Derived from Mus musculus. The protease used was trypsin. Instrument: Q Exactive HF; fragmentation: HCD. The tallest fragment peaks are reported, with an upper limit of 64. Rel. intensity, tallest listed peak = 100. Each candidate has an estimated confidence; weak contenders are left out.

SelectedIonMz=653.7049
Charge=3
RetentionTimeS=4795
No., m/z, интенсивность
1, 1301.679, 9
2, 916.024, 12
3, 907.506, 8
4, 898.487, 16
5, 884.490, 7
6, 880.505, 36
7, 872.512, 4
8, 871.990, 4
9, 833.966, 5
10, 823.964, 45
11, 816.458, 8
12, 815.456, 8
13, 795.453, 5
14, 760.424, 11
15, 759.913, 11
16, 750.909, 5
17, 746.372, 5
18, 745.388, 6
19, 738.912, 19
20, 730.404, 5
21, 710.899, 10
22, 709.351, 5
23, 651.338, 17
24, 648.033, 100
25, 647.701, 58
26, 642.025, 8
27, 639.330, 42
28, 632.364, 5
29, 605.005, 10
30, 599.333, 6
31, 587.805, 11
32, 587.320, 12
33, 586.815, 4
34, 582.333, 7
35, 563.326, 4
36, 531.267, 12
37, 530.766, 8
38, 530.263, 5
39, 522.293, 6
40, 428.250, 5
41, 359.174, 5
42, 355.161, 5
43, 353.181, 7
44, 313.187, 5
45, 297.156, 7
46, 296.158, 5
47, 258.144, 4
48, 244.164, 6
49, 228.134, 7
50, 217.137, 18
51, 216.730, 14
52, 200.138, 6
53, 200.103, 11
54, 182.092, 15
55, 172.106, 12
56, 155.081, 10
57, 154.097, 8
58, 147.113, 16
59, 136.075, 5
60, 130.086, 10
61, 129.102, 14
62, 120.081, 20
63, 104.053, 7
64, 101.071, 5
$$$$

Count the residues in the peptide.
The peptide has 17 residues.

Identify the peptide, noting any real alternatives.
QAIGIALETRRLDVFEK, confident

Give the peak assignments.
y1+ at 147.11, y4+ at 522.29, y9++ at 582.33, y12++ at 738.91, y13++ at 795.45, y14++ at 823.96, y15++ at 880.51, y16++ at 916.02, b2+ at 200.10, b3+ at 313.19, y1-H2O+ at 129.10, y1-NH3+ at 130.09, y2-H2O+ at 258.14, y12-NH3++ at 730.40, y14-NH3++ at 815.46, y15-NH3++ at 871.99, y16-NH3++ at 907.51, b2-H2O+ at 182.09, b3-NH3+ at 296.16, b4-NH3+ at 353.18, b13-NH3++ at 710.90, b15-NH3++ at 833.97, b16-NH3++ at 898.49, a1+ at 101.07, a2+ at 172.11, precursor-H2O+++ at 647.70, precursor-NH3+++ at 648.03, immonium F at 120.08